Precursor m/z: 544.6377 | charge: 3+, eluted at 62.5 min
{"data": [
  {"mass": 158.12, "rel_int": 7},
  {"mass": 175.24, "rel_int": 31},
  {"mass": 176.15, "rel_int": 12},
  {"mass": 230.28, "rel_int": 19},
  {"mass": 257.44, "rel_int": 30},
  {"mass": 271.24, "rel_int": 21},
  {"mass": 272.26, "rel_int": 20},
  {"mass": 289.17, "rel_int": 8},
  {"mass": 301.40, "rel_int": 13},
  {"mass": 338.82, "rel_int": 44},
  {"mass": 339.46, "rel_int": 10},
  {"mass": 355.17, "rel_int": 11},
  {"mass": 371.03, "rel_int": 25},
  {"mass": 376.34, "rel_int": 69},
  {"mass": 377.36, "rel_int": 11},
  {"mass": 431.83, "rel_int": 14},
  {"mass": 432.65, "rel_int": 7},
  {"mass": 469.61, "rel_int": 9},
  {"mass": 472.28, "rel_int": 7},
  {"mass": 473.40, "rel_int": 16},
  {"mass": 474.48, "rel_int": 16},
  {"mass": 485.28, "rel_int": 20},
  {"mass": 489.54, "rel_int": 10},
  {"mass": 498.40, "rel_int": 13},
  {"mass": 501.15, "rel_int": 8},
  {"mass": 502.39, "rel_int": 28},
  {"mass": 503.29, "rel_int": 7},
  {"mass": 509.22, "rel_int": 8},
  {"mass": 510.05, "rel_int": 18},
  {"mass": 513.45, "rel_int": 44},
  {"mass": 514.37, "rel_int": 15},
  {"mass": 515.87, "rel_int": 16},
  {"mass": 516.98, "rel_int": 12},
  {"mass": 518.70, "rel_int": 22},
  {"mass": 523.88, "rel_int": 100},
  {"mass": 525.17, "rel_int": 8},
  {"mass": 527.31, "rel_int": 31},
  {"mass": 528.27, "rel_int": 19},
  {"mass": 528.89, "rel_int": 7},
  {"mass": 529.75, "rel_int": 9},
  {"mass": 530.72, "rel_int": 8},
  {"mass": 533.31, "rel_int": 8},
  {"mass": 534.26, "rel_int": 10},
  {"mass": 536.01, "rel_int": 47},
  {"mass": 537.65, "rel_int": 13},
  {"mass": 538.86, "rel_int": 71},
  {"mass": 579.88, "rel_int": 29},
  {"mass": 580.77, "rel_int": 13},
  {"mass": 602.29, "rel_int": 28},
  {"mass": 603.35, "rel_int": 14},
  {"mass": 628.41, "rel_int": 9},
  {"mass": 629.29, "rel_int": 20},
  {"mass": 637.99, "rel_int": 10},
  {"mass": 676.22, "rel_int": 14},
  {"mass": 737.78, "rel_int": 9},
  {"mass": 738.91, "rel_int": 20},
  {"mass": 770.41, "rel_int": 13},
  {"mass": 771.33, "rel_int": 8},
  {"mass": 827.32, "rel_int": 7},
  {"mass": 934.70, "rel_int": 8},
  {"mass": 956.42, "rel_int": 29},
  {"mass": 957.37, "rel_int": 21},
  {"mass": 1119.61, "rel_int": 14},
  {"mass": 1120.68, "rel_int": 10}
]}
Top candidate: [TMT6plex]-MQLPAGEYHK[TMT6plex], 99%
Modifications: a TMT 6/10/11-plex tag on the N-terminus and a TMT 6/10/11-plex tag on K10 | Formula: C68[13C]8H120N16[15N]2O19S | Monoisotopic mass: 1630.8907 Da | Matched intensity: 41% | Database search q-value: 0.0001 | Source protein: Vitamin K-dependent gamma-carboxylase (Ggcx, Q9QYC7) | Protein positions: 579-588 | Taxon: Mus musculus | Neutral mass: 1630.891 Da | Order taken from the database: M1-L3, P4-A5
Fragment annotation: 538.86 is parent-H2O+++ | 376.34 is y1 | 338.82 is y3++ | 513.45 is y2 | 257.44 is y2++ | 956.42 is b7 | 602.29 is b3 | 957.37 is b7 13C | 629.29 is b9++ | 515.87 is y7++ | 514.37 is y2 13C | 676.22 is y3 | 603.35 is b3 13C | 1119.61 is b8 | 431.83 is y5++ | 770.41 is b5 | 377.36 is y1 13C | 1120.68 is b8 13C | 771.33 is b5 13C | 827.32 is b6 | 472.28 is b2-NH3

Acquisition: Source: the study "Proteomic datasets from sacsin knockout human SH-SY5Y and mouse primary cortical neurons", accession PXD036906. This sample is of Mus musculus origin. Protein digestion was performed with trypsin. Fragmentation was carried out by CID. Low-resolution MS/MS; allow 0.5 m/z on fragment masses.